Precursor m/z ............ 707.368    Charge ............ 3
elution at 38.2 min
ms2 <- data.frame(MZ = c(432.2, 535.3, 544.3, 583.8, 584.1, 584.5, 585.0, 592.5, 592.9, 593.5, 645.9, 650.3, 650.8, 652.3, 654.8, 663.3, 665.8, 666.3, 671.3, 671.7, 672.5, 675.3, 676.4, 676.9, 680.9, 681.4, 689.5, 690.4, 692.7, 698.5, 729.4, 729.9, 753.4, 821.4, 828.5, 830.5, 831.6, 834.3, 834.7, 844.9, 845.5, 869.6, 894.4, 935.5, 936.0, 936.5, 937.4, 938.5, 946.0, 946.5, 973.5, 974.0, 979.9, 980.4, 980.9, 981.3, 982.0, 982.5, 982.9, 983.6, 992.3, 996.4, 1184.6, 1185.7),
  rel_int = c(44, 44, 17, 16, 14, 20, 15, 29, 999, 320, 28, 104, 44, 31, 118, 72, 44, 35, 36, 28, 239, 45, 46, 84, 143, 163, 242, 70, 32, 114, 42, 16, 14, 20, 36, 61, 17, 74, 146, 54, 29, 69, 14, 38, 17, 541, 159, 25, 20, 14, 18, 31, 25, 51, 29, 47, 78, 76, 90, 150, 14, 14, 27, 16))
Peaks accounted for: 432.2 = y4; 592.9 = y11(2+); 645.9 = b9(2+); 650.3 = y12(2+); 663.3 = b3; 676.9 = y13-H2O(2+); 729.4 = y14(2+); 830.5 = y8; 831.6 = y8+i; 844.9 = b13(2+); 936.5 = b6; 937.4 = b6+i; 1184.6 = y11; 1185.7 = y11+i
Possible identities:
#1 (tmtpro)-TQESADPTRPTAEVSAR: almost certain, 99%
Calculated mass: 2119.0830 Da
Cleavages seen: 5 of 16
Source protein: Butyryl-CoA dehydrogenase (KY5_2373c, A0A291Q6P1)
Residues: 177-193
Species: Streptomyces formicae
Order not fixed by the main ion series: T1-E3, S4-A5, P7-R9, P10-E13, V14-R17

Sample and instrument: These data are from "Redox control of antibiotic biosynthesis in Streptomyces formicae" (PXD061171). Taxonomy: Streptomyces formicae. Conditions of this sample: material: whole-cell biomass; medium: SFM agar; time: 5 days growth. Proteolysis: trypsin. Instrument: Orbitrap Eclipse, CID. Fragment masses are of low resolution, good to about 0.5 m/z.